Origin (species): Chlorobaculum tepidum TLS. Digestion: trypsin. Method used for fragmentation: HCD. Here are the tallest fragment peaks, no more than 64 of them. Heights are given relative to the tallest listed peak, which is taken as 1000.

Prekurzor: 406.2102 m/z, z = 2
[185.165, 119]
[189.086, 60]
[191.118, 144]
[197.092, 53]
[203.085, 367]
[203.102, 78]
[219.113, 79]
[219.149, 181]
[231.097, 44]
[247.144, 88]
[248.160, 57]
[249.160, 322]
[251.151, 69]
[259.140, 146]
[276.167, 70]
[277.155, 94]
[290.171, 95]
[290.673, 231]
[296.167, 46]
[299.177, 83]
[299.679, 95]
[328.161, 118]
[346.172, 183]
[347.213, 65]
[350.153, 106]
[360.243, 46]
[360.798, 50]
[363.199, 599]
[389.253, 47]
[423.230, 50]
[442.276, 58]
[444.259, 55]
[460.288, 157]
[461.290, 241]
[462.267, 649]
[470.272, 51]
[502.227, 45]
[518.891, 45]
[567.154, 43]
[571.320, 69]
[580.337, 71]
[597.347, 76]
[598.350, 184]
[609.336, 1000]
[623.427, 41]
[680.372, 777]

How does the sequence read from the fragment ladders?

For precursor m/z 406.2102 and charge 2+: neutral mass 810.406 Da.

Reading from the C-terminal end, the y series starts at water plus a proton (19.018):
y2 276.167: +257.149 = a gap, perhaps E + K, or R + T
y3 363.199: +87.032 = S
y4 462.267: +99.068 = V
y5 609.336: +147.069 = F
y6 680.372: +71.036 = A
Final y -> MH+: 131.04 = M

b ions in order from the N-terminus, measured from a proton (1.007):
b2 203.085: +202.078 = a gap, perhaps A + M, or C + V, or D + S, or T + T
b3 350.153: +147.068 = F

Sequence with mass gaps: MAFVS(257.149 Da).

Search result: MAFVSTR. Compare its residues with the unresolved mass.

The gap of 257.149 is TR, calculated 257.149.
Total: 810.406 Da calculated, 810.406 Da from the precursor.

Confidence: 99%
Fragment matches:
| m/z | ion |
|---|---|
| 189.086 | internal ST |
| 191.118 | internal AF-28 |
| 203.085 | b2 |
| 219.113 | internal AF |
| 219.149 | internal FV-28 |
| 247.144 | internal FV |
| 259.140 | y2-17 |
| 276.167 | y2 |
| 296.167 | y5-18^2 |
| 346.172 | y3-17 |
| 350.153 | b3 |
| 363.199 | y3 |
| 444.259 | y4-18 |
| 462.267 | y4 |
| 609.336 | y5 |
| 680.372 | y6 |